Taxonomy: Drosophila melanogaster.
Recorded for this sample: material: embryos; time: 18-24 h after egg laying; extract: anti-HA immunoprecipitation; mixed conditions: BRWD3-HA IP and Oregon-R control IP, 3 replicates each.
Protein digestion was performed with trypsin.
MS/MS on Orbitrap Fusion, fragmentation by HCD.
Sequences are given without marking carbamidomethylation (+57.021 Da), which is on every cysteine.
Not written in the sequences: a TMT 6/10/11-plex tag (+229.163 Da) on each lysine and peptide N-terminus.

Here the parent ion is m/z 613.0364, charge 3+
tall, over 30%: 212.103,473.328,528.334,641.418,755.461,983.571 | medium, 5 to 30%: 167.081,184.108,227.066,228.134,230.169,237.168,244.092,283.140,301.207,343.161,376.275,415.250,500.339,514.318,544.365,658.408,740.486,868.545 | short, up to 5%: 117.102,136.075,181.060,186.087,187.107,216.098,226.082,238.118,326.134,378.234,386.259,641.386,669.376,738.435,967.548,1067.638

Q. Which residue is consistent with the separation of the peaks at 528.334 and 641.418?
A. The difference is 113.084, which corresponds to leucine or isoleucine (L/I), residue mass 113.084.

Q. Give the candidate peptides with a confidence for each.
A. ANLIVQDVPNAPK, 0.99

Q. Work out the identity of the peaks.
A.
internal PN-CO 184.108
internal NA 186.087
internal PN 212.103
internal QD-CO 216.098
internal NL 228.134
tag ion 230.169
y2++ 237.168
internal QD 244.092
internal PNA 283.140
b1 301.207
internal VQD 343.161
y1 376.275
y5++ 378.234
b2 415.250
y2 473.328
a3 500.339
b3 528.334
y3 544.365
y4-NH3 641.386
b4 641.418
y4 658.408
y5-NH3 738.435
b5 740.486
y5 755.461
b6 868.545
b7 983.571